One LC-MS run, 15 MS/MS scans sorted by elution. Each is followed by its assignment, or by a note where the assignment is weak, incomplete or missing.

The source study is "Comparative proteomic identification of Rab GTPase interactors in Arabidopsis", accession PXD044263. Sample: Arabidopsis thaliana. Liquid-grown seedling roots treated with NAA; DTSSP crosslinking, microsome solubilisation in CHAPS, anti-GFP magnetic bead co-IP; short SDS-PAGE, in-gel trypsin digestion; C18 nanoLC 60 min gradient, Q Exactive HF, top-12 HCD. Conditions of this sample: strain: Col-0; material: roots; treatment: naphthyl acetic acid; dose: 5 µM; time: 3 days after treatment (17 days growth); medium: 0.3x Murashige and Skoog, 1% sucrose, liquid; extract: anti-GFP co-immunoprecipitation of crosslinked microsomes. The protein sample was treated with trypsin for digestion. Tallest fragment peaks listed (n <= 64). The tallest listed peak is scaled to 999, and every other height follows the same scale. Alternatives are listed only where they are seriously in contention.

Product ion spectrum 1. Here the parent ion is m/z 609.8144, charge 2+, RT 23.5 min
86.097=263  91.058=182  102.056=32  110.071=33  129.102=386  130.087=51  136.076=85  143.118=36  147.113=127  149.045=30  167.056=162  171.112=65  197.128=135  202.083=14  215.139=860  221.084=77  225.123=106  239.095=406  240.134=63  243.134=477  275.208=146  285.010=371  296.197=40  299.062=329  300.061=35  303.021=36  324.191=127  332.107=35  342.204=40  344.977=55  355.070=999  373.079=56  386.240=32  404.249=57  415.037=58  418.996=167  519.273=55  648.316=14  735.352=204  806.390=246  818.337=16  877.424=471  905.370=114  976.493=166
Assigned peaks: 147.113 -> y1 +K, 275.208 -> y2 +K, 404.249 -> y3 +E, 519.273 -> y4 +D, 648.316 -> y5 +E, 735.352 -> y6 +S, 806.390 -> y7 +A, 877.424 -> y8 +A, 976.493 -> y9 +V, 243.134 -> b2 +EL, 342.204 -> b3 +V, 129.102 -> y1-H2O, 130.087 -> y1-NH3, 386.240 -> y3-H2O, 225.123 -> b2-H2O, 324.191 -> b3-H2O, 102.056 -> a1, 215.139 -> a2, 143.118 -> internal VA-CO, 171.112 -> internal VA, 332.107 -> internal SED, 86.097 -> immonium L/I
Candidate: ELVAASEDEKK, 99%

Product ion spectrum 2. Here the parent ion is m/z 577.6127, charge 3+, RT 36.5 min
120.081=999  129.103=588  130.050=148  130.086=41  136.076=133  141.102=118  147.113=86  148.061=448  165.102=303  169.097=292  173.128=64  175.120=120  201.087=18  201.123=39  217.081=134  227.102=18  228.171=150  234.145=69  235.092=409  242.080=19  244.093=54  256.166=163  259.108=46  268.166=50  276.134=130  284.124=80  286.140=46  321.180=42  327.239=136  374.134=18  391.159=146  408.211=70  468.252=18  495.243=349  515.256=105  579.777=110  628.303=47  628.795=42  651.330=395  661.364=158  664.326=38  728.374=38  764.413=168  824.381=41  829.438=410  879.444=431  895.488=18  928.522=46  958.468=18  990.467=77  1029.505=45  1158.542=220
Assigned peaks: 148.061 -> y1 +E, 235.092 -> y2 +S, 728.374 -> b6, 958.468 -> b8 +TE, 1029.505 -> b9 +A, 515.256 -> b9(2+), 1158.542 -> b10 +E, 579.777 -> b10(2+), 628.303 -> b11(2+) +P, 130.050 -> y1-H2O, 217.081 -> y2-H2O, 268.166 -> internal PAV, 136.076 -> immonium Y
Candidate: IKHDYATEAEPAVASE, 90%

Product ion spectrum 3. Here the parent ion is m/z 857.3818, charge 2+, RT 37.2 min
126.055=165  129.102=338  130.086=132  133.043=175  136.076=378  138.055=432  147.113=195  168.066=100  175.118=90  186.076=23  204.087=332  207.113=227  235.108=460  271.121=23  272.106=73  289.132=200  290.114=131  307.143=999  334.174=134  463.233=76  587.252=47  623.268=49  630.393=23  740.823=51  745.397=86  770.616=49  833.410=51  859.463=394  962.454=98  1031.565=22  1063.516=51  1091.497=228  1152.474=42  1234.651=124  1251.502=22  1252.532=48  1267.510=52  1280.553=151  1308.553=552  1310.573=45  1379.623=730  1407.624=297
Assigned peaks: 147.113 -> y1 +K, 307.143 -> y2 +C[Carbamidomethyl], 463.233 -> y4 +GV, 623.268 -> y5 +C[Carbamidomethyl], 1152.474 -> y9, 1267.510 -> y10 +D, 235.108 -> b2 +YA, 334.174 -> b3 +V, 833.410 -> b7, 962.454 -> b8 +E, 1091.497 -> b9 +E, 1308.553 -> b11 +C[Carbamidomethyl]G, 1407.624 -> b12 +V, 129.102 -> y1-H2O, 130.086 -> y1-NH3, 289.132 -> y2-H2O, 290.114 -> y2-NH3, 207.113 -> a2, 1280.553 -> a11, 1379.623 -> a12, 133.043 -> immonium C(cam), 136.076 -> immonium Y
Candidate: YAVIDRDEEC[Carbamidomethyl]GVC[Carbamidomethyl]K, 99%

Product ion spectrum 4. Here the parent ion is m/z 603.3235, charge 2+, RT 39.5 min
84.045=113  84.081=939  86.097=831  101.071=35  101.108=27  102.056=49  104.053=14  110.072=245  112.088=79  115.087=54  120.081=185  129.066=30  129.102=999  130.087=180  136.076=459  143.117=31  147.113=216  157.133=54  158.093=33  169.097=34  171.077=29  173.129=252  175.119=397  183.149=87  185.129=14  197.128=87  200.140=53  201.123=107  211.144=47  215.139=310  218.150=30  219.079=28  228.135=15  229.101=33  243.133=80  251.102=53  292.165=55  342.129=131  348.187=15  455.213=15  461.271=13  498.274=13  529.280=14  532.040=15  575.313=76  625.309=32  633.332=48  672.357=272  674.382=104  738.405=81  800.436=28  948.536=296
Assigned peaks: 147.113 -> y1 +K, 218.150 -> y2 +A, 575.313 -> y5 +EDL, 672.357 -> y6 +P, 243.133 -> b2 +EL, 129.102 -> y1-H2O, 130.087 -> y1-NH3, 200.140 -> y2-H2O, 201.123 -> y2-NH3, 102.056 -> a1, 215.139 -> a2, 342.129 -> internal PED, 455.213 -> internal PEDL, 84.045 -> immonium E-H2O, 84.081 -> immonium K-NH3, 86.097 -> immonium L/I, 101.108 -> immonium K, 136.076 -> immonium Y
Candidate: ELYKPEDLAK, 99%

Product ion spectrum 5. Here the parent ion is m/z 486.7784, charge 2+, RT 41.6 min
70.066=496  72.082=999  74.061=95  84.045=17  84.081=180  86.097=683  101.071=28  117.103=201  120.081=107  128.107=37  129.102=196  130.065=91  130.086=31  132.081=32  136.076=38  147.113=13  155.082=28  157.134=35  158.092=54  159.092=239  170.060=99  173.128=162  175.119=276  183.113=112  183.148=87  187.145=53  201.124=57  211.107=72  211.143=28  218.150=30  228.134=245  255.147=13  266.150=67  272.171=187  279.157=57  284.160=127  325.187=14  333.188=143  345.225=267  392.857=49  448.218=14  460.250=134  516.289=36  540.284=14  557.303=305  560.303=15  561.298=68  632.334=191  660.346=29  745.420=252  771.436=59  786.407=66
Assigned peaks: 175.119 -> y1 +R, 333.188 -> y3 +SA, 448.218 -> y4 +D, 561.298 -> y5 +L, 632.334 -> y6 +A, 745.420 -> y7 +I, 228.134 -> b2 +VQ, 158.092 -> y1-NH3, 211.107 -> b2-NH3, 72.082 -> immonium V, 84.045 -> immonium Q-NH3, 86.097 -> immonium L/I, 101.071 -> immonium Q
Candidate: VQIALDSAR, 99%

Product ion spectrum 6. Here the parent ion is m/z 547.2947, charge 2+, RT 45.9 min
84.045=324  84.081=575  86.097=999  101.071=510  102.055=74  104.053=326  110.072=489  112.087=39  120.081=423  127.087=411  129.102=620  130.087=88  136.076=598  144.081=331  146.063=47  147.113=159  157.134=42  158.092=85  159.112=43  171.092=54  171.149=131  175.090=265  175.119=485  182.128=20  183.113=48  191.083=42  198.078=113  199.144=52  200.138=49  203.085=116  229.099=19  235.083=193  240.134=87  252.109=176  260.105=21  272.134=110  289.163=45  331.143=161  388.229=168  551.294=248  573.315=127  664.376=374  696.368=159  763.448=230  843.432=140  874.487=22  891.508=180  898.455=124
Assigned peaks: 175.119 -> y1 +R, 289.163 -> y2 +N, 388.229 -> y3 +V, 551.294 -> y4 +Y, 664.376 -> y5 +I, 763.448 -> y6 +V, 891.508 -> y7 +Q, 203.085 -> b2 +AM, 331.143 -> b3 +Q, 158.092 -> y1-NH3, 272.134 -> y2-NH3, 874.487 -> y7-NH3, 175.090 -> a2, 260.105 -> internal MQ, 84.045 -> immonium Q-NH3, 86.097 -> immonium L/I, 101.071 -> immonium Q, 104.053 -> immonium M, 112.087 -> immonium R-NH3, 136.076 -> immonium Y
Candidate: AMQVIYVNR, 99%

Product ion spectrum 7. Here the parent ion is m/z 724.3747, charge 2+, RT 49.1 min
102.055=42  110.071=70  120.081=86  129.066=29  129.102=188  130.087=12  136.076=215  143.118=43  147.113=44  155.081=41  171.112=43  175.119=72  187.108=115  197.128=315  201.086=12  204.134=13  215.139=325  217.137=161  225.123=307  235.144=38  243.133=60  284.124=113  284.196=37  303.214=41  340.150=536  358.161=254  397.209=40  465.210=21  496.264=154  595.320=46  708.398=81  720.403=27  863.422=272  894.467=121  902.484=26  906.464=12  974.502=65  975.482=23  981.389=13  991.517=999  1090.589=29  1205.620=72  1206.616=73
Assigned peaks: 147.113 -> y1 +K, 303.214 -> y2 +R, 595.320 -> y4 +YE, 708.398 -> y5 +I, 894.467 -> y7 +GE, 991.517 -> y8 +P, 496.264 -> y8(2+), 1090.589 -> y9 +V, 1205.620 -> y10 +D, 243.133 -> b2 +EL, 358.161 -> b3 +D, 129.102 -> y1-H2O, 130.087 -> y1-NH3, 974.502 -> y8-NH3, 225.123 -> b2-H2O, 340.150 -> b3-H2O, 102.055 -> a1, 215.139 -> a2, 155.081 -> internal PG, 197.128 -> internal VP, 284.124 -> internal PGE, 397.209 -> internal PGEI, 136.076 -> immonium Y, 1206.616 -> y10 M+1
Candidate: ELDVPGEIYERK, 50%; EIDVPGEIYERK, 50%
The sequence fits with Ile and with Leu.

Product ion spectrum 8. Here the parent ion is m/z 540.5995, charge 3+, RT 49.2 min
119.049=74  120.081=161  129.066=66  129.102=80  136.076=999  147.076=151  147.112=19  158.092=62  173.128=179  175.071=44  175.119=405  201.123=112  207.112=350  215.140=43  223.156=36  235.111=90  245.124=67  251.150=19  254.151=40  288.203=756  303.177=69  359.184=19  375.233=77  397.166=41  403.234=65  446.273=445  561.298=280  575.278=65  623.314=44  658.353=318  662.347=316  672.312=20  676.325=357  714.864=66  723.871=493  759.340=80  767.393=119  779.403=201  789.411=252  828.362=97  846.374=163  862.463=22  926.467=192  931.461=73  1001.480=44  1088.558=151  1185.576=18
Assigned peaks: 175.119 -> y1 +R, 288.203 -> y2 +I, 403.234 -> y3 +D, 575.278 -> y5 +GD, 676.325 -> y6 +T, 789.411 -> y7 +I, 926.467 -> y8 +H, 1185.576 -> y10 +MQ, 235.111 -> b2 +YA, 158.092 -> y1-NH3, 207.112 -> a2, 173.128 -> internal TV-CO, 201.123 -> internal TV, 215.140 -> internal IT, 223.156 -> internal HI-CO, 251.150 -> internal HI, 397.166 -> internal MQH, 136.076 -> immonium Y
Candidate: YATVMQHITGDDIR, 99%

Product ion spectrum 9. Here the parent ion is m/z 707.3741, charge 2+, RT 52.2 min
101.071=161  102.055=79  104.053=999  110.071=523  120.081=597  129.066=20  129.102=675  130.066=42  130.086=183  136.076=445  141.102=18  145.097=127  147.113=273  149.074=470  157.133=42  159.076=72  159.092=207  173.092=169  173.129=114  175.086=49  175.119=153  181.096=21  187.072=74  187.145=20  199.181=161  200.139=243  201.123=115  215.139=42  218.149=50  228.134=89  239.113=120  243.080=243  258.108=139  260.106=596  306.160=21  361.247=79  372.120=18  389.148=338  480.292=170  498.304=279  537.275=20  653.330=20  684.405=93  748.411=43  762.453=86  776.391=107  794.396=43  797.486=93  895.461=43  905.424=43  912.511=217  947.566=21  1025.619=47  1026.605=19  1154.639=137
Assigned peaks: 147.113 -> y1 +K, 361.247 -> y3 +TI, 498.304 -> y4 +H, 684.405 -> y6 +SV, 797.486 -> y7 +L, 912.511 -> y8 +D, 1154.639 -> y10 +EI, 260.106 -> b2 +MQ, 389.148 -> b3 +E, 129.102 -> y1-H2O, 130.086 -> y1-NH3, 480.292 -> y4-H2O, 243.080 -> b2-NH3, 372.120 -> b3-NH3, 173.129 -> internal LS-CO, 187.145 -> internal TI-CO, 201.123 -> internal LS, 215.139 -> internal TI, 239.113 -> internal HT, 258.108 -> internal QE, 101.071 -> immonium Q, 102.055 -> immonium E, 104.053 -> immonium M, 110.071 -> immonium H
Candidate: MQEIDLSVHTIK, 99%

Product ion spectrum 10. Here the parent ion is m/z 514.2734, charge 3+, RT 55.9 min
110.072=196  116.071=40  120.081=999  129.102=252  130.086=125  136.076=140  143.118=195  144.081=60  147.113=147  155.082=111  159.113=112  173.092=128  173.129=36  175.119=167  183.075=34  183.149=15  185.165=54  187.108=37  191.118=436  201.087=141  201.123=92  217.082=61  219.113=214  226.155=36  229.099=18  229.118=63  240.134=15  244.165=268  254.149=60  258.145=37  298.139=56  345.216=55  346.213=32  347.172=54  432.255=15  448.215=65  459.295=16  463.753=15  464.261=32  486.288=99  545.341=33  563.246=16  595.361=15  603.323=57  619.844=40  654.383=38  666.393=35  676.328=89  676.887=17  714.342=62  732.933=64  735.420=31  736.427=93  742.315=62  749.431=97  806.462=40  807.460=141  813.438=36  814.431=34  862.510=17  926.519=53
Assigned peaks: 147.113 -> y1 +K, 244.165 -> y2 +P, 345.216 -> y3 +T, 595.361 -> y5 +HL, 666.393 -> y6 +A, 813.438 -> y7 +M[Oxidation], 926.519 -> y8 +I, 463.753 -> y8(2+), 201.087 -> b2 +EA, 129.102 -> y1-H2O, 130.086 -> y1-NH3, 226.155 -> y2-H2O, 749.431 -> y7-CH4SO, 862.510 -> y8-CH4SO, 183.075 -> b2-H2O, 173.092 -> a2, 110.072 -> immonium H
Candidate: EAVESVIM[Oxidation]AHLTPK, 99%

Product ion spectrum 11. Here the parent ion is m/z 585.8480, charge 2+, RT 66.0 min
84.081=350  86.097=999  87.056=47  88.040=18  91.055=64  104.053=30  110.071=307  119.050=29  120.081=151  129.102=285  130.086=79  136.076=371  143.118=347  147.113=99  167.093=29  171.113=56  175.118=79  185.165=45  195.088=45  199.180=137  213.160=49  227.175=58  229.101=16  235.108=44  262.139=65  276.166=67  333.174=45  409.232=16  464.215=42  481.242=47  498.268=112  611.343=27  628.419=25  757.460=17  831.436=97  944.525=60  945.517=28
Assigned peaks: 175.118 -> y1 +R, 498.268 -> y4 +PPE, 611.343 -> y5 +L, 831.436 -> y7 +GY, 944.525 -> y8 +L, 227.175 -> b2 +LL, 481.242 -> y4-NH3, 199.180 -> a2, 143.118 -> internal LG-CO, 171.113 -> internal LG, 86.097 -> immonium L/I, 136.076 -> immonium Y
Candidate: LLLGYLPPER, 99%

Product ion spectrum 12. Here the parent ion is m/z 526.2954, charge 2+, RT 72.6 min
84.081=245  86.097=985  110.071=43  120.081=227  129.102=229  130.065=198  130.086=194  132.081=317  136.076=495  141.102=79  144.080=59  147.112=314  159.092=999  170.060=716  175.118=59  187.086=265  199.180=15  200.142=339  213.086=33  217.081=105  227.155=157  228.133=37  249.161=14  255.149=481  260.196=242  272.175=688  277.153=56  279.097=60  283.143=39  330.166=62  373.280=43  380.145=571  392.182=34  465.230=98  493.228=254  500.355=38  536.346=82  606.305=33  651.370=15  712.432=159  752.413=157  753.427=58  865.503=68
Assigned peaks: 147.112 -> y1 +K, 260.196 -> y2 +I, 373.280 -> y3 +L, 536.346 -> y4 +Y, 651.370 -> y5 +D, 752.413 -> y6 +T, 865.503 -> y7 +I, 129.102 -> y1-H2O, 130.086 -> y1-NH3, 272.175 -> a2, 217.081 -> internal TD, 249.161 -> internal YL-CO, 277.153 -> internal YL, 279.097 -> internal DY, 330.166 -> internal ITD, 380.145 -> internal TDY, 392.182 -> internal DYL, 493.228 -> internal ITDY, 84.081 -> immonium K-NH3, 86.097 -> immonium L/I, 136.076 -> immonium Y, 159.092 -> immonium W
Candidate: WITDYLIK, 99%

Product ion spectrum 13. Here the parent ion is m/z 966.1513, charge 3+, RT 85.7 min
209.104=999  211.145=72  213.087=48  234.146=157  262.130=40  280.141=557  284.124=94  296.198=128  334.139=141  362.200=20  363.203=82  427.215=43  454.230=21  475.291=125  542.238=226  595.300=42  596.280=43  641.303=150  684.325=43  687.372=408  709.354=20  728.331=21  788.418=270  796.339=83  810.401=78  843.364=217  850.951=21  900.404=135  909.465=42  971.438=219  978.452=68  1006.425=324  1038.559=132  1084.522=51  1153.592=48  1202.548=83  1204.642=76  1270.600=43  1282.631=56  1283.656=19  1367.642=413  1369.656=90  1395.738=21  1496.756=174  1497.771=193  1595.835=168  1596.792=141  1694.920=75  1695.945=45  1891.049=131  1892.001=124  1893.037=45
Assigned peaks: 234.146 -> y2 +SK, 362.200 -> y3 +Q, 475.291 -> y4 +L, 687.372 -> y6 +PD, 788.418 -> y7 +T, 1038.559 -> y9 +HL, 1153.592 -> y10 +D, 1282.631 -> y11 +E, 1395.738 -> y12 +L, 1496.756 -> y13 +T, 1595.835 -> y14 +V, 1694.920 -> y15 +V, 1891.049 -> y17 +PV, 209.104 -> b2 +AH, 280.141 -> b3 +A, 427.215 -> b4 +F, 542.238 -> b5 +D, 641.303 -> b6 +V, 728.331 -> b7 +S, 843.364 -> b8 +D, 1006.425 -> b9 +Y, 1202.548 -> b11 +PV, 262.130 -> b3-H2O, 1596.792 -> b15-H2O, 213.087 -> internal PD, 296.198 -> internal PVV, 334.139 -> internal AFD, 454.230 -> internal PDLQ, 1497.771 -> y13 M+1
Candidate: AHAFDVSDYPVVVTLEDHLTPDLQSK, 99%

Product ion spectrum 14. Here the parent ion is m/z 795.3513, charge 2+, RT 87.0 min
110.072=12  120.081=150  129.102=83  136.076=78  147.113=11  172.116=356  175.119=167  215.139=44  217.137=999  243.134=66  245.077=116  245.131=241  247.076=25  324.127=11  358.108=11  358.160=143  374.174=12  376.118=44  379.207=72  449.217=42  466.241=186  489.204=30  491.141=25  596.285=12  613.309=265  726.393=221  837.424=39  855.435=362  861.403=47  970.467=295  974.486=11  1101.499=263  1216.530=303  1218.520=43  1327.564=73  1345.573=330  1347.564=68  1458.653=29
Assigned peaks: 175.119 -> y1 +R, 379.207 -> y3 +GF, 466.241 -> y4 +S, 613.309 -> y5 +F, 726.393 -> y6 +L, 855.435 -> y7 +E, 970.467 -> y8 +D, 1101.499 -> y9 +M, 1216.530 -> y10 +D, 1345.573 -> y11 +E, 1458.653 -> y12 +L, 245.131 -> b2 +ML, 374.174 -> b3 +E, 489.204 -> b4 +D, 449.217 -> y4-NH3, 596.285 -> y5-NH3, 837.424 -> y7-H2O, 1327.564 -> y11-H2O, 217.137 -> a2, 215.139 -> internal LE-CO, 243.134 -> internal LE, 245.077 -> internal ED, 247.076 -> internal DM, 358.108 -> internal EDM-H2O, 358.160 -> internal LED, 376.118 -> internal EDM, 491.141 -> internal EDMD, 120.081 -> immonium F
Candidate: MLEDMDELFSGFR, 99%

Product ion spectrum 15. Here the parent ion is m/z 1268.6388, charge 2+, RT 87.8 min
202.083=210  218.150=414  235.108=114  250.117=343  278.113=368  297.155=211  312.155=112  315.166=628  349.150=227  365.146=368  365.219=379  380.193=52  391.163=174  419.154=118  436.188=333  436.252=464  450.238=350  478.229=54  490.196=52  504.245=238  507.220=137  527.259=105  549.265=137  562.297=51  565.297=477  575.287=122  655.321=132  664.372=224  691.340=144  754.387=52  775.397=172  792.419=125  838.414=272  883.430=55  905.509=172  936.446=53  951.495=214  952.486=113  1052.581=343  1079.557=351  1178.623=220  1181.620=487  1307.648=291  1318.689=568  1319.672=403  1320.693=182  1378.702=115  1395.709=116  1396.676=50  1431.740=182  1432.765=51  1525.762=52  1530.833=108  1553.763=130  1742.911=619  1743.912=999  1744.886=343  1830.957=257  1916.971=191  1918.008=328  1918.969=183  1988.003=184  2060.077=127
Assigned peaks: 218.150 -> y2 +AK, 365.219 -> y3 +F, 436.252 -> y4 +A, 565.297 -> y5 +E, 664.372 -> y6 +V, 792.419 -> y7 +Q, 905.509 -> y8 +L, 1052.581 -> y9 +F, 1181.620 -> y10 +E, 1318.689 -> y11 +H, 1530.833 -> y13 +VL, 1742.911 -> y15 +PD, 1916.971 -> y17 +SS, 1988.003 -> y18 +A, 315.166 -> b3 +LSN, 478.229 -> b4 +Y, 549.265 -> b5 +A, 775.397 -> y7-NH3, 297.155 -> b3-H2O, 450.238 -> a4, 202.083 -> internal SN, 235.108 -> internal YA, 250.117 -> internal NY-CO, 278.113 -> internal NY, 312.155 -> internal PDV, 349.150 -> internal NYA, 365.146 -> internal SNY, 380.193 -> internal LHE, 527.259 -> internal LHEF, 562.297 -> internal PDVLH, 691.340 -> internal PDVLHE, 1743.912 -> y15 M+1
Candidate: LSNYAASSPDVLHEFLQVEAFAK, 99%